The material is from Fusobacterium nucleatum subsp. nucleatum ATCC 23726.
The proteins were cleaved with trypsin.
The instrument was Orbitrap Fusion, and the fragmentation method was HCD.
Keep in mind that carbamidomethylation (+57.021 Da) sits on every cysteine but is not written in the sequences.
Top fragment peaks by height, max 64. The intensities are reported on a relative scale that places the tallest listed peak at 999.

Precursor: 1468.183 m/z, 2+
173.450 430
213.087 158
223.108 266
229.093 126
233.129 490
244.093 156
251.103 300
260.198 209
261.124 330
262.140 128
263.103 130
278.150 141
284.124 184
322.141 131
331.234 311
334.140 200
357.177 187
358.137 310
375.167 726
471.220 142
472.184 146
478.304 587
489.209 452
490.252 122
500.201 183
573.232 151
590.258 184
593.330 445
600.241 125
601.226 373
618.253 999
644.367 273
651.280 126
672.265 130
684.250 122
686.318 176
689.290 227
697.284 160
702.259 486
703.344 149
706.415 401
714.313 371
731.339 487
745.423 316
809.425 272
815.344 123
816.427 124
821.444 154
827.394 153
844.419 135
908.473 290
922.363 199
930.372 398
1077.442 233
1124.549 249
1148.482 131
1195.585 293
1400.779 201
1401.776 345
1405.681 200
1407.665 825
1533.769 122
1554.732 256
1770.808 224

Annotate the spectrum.
260.198 y2 +IK
331.234 y3 +A
478.304 y4 +F
593.330 y5 +D
706.415 y6 +I
821.444 y7 +D
908.473 y8 +S
1124.549 y10 +SE
1195.585 y11 +A
1407.665 y13 +PD
1554.732 y14 +F
1770.808 y16 +SE
251.103 b2 +SY
322.141 b3 +A
922.363 b8-NH3
223.108 a2
284.124 internal PDA
334.140 internal DFA
357.177 internal NEL
358.137 internal NNE
375.167 internal PYN
471.220 internal NNEL
489.209 internal PYNN
500.201 internal PDASE
618.253 internal PYNNE
731.339 internal PYNNEL

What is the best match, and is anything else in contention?
SYAPYNNELLSEFPDASESDIDFAIK
Assignment confidence: very high

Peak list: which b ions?
b2 and b3.

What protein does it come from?
Aldehyde dehydrogenase (NAD) family protein (aldA, D5RD92), residues 28 to 53.

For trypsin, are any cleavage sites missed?
None present.